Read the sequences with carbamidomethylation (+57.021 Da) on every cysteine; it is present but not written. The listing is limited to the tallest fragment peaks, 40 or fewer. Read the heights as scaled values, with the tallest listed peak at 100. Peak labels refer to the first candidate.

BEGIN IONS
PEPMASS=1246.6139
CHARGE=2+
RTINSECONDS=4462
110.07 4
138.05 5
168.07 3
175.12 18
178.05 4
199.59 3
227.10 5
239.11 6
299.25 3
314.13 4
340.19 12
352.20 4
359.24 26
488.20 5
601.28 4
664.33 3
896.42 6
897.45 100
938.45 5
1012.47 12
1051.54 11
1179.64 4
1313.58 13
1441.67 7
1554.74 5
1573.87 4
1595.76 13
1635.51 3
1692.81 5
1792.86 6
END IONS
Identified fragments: 175.12 y1+ +R; 359.24 y3+ +IA; 897.45 y7+; 1012.47 y8+ +D; 1313.58 y10+ +WD; 1441.67 y11+ +K; 1554.74 y12+ +L; 1792.86 y14+ +TH; 488.20 b5+; 601.28 b6+ +L; 938.45 b9+ +VTH; 1051.54 b10+ +L; 1179.64 b11+ +K; 1595.76 b14+ +WDD; 1692.81 b15+ +P; 227.10 int(PE); 239.11 int(TH); 314.13 int(SPE); 340.19 int(PEL); 352.20 int(THL); 110.07 imm. H
ID: SSSPELVTHLKWDDPYYDIAR
Est. probability: 99%
Alternatives: none
PTMs: none; Mass error: +4.5 ppm; Explained intensity: 89%; Bond coverage: 11 of 20; Protein match: Rho GTPase-activating protein 1 (ARHGAP1, Q07960); Protein positions: 49-69; Species: Homo sapiens

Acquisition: This one is from Homo sapiens. Sample details: material: colon tissue; method: LC-MS/MS, Q Exactive HF. Digestion was done with trypsin. These are HCD spectra.